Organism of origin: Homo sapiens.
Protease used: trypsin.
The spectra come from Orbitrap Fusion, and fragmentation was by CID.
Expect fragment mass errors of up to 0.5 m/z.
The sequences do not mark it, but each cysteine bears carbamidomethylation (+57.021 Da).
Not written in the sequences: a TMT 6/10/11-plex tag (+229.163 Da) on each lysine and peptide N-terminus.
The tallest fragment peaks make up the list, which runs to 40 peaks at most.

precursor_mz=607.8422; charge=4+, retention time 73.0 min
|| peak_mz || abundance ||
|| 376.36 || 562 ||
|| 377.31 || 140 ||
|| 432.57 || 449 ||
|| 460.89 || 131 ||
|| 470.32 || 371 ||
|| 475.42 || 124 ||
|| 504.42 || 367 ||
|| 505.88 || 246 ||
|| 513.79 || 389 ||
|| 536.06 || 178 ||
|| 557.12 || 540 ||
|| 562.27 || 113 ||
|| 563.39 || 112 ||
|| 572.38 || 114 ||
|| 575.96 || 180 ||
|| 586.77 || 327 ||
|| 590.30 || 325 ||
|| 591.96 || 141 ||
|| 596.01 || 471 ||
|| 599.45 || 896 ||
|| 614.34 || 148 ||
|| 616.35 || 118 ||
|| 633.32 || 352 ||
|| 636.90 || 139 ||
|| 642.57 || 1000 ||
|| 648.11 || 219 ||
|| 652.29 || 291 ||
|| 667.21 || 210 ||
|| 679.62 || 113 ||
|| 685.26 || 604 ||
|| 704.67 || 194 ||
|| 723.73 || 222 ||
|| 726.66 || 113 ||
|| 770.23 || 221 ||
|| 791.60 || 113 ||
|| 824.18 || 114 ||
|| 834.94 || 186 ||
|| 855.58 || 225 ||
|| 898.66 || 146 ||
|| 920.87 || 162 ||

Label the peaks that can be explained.
376.36: y1, 504.42: y2, 633.32: y3, 572.38: b3, 590.30: b6^2, 648.11: b7^2, 432.57: b7^3, 704.67: b8^2, 470.32: b8^3, 770.23: b9^2, 513.79: b9^3, 834.94: b10^2, 898.66: b11^2, 599.45: b11^3, 642.57: b12^3, 685.26: b13^3, 616.35: y3-17 or y8-18^2, 377.31: y1 13C

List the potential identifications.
{"VNEHLKDIMEQEQK": "very strong"}

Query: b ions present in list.
b3, b6, b7, b8, b9, b10, b11, b12 and b13.